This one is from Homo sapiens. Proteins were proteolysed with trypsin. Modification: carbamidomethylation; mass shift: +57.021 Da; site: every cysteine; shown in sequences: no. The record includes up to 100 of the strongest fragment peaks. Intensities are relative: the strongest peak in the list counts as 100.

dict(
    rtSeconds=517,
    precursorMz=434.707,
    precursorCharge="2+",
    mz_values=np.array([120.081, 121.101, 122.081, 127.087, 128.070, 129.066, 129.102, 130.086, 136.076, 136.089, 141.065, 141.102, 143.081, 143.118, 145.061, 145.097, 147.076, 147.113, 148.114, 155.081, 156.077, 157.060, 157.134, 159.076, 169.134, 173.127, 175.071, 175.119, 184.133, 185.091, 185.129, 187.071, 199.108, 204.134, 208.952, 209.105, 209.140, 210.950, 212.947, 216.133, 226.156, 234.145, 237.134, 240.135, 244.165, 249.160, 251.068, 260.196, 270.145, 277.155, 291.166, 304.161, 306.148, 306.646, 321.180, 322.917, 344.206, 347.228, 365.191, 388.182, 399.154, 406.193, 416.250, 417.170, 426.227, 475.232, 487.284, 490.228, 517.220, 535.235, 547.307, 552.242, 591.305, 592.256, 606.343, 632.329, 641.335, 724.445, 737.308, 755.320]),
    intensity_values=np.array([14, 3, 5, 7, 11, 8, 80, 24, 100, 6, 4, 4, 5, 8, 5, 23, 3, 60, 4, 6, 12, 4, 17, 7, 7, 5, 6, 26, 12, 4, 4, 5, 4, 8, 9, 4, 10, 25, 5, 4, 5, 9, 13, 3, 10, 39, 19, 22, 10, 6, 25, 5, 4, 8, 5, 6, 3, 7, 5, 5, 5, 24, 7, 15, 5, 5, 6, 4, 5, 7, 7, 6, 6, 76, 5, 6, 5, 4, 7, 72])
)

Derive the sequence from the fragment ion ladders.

Precursor m/z 434.707, charge 2+, neutral mass 867.399 Da.

y series from the C-terminal end, starting value H2O + H+ (19.018):
y1 147.113: +128.095 = K
y2 234.145: +87.032 = S
y3 291.166: +57.021 = G
y4 406.193: +115.027 = possibly D
y5 535.235: +129.042 = E
y6 592.256: +57.021 = G
y7 755.320: +163.064 = Y
Remainder from the last y ion to MH+: 113.09 = L/I

Result: LYGE<gap 115.027>GSK, incomplete where a mass is shown. I and L are not distinguished.

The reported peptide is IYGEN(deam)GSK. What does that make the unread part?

115.027 = N(deam) (calculated 115.027)
Calculated mass 867.397 Da; observed 867.399 Da.

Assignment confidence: 0.99
Ions assigned: y1-H2O (129.102); y1-NH3 (130.086); immonium Y (136.076); internal GS (145.061); y1 (147.113); internal GE-CO (159.076); internal GE (187.071); y2-H2O (216.133); y2 (234.145); a2 (249.160); b2 (277.155); y3 (291.166); y4-H2O (388.182); y4 (406.193); y5-H2O (517.220); y5 (535.235); y6 (592.256); y7-H2O (737.308); y7 (755.320)